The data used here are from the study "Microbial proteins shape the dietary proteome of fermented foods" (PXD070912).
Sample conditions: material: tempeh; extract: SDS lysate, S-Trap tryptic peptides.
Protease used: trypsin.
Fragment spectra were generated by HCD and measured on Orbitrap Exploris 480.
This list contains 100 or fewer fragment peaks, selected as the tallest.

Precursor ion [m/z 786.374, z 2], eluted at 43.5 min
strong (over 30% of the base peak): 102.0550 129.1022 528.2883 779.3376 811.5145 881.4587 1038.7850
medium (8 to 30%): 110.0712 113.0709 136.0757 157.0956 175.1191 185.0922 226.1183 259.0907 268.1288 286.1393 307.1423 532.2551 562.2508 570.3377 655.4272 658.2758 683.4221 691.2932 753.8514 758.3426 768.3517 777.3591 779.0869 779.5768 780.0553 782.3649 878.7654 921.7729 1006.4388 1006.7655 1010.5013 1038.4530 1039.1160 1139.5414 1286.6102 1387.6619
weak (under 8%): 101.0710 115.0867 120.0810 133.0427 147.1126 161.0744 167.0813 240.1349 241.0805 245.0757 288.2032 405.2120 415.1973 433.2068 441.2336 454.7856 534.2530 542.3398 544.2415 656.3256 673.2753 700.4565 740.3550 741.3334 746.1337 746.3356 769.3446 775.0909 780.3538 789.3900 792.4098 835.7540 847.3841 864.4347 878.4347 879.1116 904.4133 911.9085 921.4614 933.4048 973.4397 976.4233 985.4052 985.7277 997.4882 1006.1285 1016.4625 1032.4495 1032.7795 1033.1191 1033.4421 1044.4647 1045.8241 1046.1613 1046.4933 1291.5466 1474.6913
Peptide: PSTFEEPQQPQQR
Assignment confidence: almost certain
PTMs: none | Formula: C67H102N20O24 | Intensity explained: 34% | Bonds covered: 8 of 12 | Order not fixed by the main ion series: P7-Q9, P10-Q12
Fragment assignments: imm Q 101.0710, imm E 102.0550, imm F 120.0810, a2 157.0956, b2-H2O 167.0813, y1 175.1191, b2 185.0922, b3-H2O 268.1288, b3 286.1393, a4 405.2120, b4-H2O 415.1973, b4 433.2068, y7++ 441.2336, y4 528.2883, a5 534.2530, b5-H2O 544.2415, b5 562.2508, b6 691.2932, y7-NH3 864.4347, y7 881.4587, y8 1010.5013, a9 1016.4625, b9 1044.4647, y9 1139.5414, y10 1286.6102, y11 1387.6619, y12 1474.6913